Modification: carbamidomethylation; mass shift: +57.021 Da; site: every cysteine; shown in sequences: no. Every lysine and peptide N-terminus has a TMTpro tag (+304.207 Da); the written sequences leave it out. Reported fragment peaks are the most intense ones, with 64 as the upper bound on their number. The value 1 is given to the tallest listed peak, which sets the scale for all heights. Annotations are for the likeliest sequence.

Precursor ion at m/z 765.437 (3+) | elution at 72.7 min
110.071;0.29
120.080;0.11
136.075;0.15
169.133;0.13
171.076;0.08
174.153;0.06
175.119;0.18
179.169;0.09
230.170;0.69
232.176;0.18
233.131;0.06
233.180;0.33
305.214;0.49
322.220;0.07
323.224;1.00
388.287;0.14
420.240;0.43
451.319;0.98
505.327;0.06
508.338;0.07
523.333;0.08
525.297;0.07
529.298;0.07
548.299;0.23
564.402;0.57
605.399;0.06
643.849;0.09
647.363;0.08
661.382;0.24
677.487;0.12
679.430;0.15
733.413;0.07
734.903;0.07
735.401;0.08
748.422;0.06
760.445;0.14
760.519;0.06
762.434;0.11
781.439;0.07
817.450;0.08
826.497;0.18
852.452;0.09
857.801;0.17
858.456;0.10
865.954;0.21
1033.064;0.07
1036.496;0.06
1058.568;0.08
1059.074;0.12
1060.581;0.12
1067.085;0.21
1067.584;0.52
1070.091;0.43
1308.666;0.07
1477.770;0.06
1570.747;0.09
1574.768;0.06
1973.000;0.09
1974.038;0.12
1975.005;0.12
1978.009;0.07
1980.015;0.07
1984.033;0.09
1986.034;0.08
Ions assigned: y1 451.319 | y2 564.402 | tag ion 305.214 | b1 420.240 | b3 661.382 | b2 548.299 | b9^2 865.954 | y4 826.497 | y3 679.430 | b4 762.434 | Imm-F 120.080 | b7^2 13C 735.401 | b7^2 734.903 | b6 1036.496
Best hit: DQLTCNKFDLK
Confidence: 0.99
Modifications: only the fixed ones
Intensity explained: 34%
Backbone bonds with an ion: 9 of 10
Neutral mass: 2293.289 Da
Stretches of unproven order: C5-N6

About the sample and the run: Organism: Homo sapiens. Protein digestion was performed with trypsin. Instrument and fragmentation method: Orbitrap Exploris 480, HCD.